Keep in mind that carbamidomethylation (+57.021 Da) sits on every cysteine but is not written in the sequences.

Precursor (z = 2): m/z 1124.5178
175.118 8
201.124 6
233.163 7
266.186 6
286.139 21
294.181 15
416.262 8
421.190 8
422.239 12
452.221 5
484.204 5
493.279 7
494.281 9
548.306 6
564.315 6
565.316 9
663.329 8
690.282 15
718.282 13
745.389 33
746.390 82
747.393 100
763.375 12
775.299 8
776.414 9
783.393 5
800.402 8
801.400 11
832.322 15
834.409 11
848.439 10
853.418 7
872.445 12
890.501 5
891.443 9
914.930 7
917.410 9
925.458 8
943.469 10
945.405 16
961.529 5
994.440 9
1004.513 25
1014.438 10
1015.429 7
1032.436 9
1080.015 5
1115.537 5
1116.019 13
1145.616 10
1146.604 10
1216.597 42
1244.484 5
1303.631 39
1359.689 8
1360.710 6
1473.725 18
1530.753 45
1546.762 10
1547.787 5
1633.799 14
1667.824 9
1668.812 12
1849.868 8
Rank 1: IFCCHGGLSPDLQSMEQIR
Chance of being right: 99%
Chemical formula: C94H150N28O30S3
Calculated mass: 2247.0235 Da
Matched intensity: 39%
Backbone bonds with an ion: 13 of 18
Peak annotations: 175.118 y1 | 416.262 y3 | 763.375 y6 | 891.443 y7 | 1004.513 y8 | 1216.597 y10 | 1303.631 y11 | 1473.725 y13 | 1530.753 y14 | 1667.824 y15 | 834.409 y15(2+) | 994.440 y17(2+) | 421.190 b3 | 718.282 b5 | 775.299 b6 | 832.322 b7 | 945.405 b8 | 1032.436 b9 | 1014.438 b9-H2O | 233.163 a2 | 690.282 a5 | 917.410 a8

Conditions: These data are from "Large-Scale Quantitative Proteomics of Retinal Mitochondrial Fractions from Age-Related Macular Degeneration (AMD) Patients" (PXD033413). Taxon: Homo sapiens. Sample conditions: material: retinal pigment epithelium, organelle-enriched fraction; clinical group: early AMD (Minnesota Grading System stage 2). Protease: trypsin. Recorded on Orbitrap Fusion Lumos.